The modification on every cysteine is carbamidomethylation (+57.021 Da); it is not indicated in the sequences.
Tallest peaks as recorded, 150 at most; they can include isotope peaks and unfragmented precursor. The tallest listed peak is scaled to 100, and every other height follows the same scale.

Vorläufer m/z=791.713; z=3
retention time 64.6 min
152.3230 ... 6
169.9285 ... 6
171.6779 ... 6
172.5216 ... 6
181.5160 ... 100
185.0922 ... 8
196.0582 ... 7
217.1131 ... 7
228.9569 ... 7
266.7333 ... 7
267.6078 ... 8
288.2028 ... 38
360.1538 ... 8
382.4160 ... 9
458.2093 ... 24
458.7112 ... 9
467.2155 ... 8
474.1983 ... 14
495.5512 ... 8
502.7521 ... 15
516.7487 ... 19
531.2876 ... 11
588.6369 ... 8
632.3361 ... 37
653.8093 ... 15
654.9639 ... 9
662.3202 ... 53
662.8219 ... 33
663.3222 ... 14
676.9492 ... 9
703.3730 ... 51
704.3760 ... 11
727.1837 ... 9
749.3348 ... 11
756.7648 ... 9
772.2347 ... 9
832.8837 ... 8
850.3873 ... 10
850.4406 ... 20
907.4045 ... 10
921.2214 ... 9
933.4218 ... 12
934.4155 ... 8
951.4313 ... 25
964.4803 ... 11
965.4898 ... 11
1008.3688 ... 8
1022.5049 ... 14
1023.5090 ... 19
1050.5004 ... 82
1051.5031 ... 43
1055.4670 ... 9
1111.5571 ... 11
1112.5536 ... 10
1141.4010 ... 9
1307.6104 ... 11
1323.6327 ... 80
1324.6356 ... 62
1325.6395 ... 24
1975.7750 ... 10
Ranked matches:
1. YRDWQTTVPDFNFATGADLR (99%)
Mods: none; Formula: C107H153N29O33; Monoisotopic mass: 2372.1186 Da; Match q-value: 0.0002; From protein: Subtilase-like serine protease (VLE, A9ZNH0); Location: 771-790; Taxon: Chlamydomonas reinhardtii; Observed mass: 2372.117 Da; Order taken from the database: Y1-Q5, P9-D10, G16-D18, L19-R20
Labelled peaks:
1050.5004	b8
1323.6327	y12
1324.6356	y12 iso1
662.3202	y12(2+)
703.3730	y7
1051.5031	b8 iso1
288.2028	y2
632.3361	y6
662.8219	y12(2+) iso1
951.4313	b7
1325.6395	y12 iso2
850.4406	y8
516.7487	b8-18(2+)
653.8093	y12-17(2+)
474.1983	int PDFN
663.3222	y12(2+) iso2
1022.5049	a8
933.4218	b7-18
964.4803	y9
965.4898	y9 iso1
1111.5571	y10
704.3760	y7 iso1
749.3348	b5
531.2876	y5
1112.5536	y10 iso1
850.3873	b6
467.2155	b7-18(2+)
360.1538	int PDF

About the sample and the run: Sampled organism(s): Chlamydomonas reinhardtii. Recorded for this sample: strain: CC-4422 (dhc1b-3, mt+); genotype: dhc1b-3 temperature-sensitive dynein-2 heavy chain mutant; material: cilia; treatment: 34 °C for 10 hours, in situ DSSO cross-linking; medium: Tris-acetate-phosphate (TAP); extract: DSSO cross-linked peptides, size exclusion chromatography fraction; fraction: SEC C4. Digestion protease: trypsin. Spectra were acquired on Orbitrap Eclipse.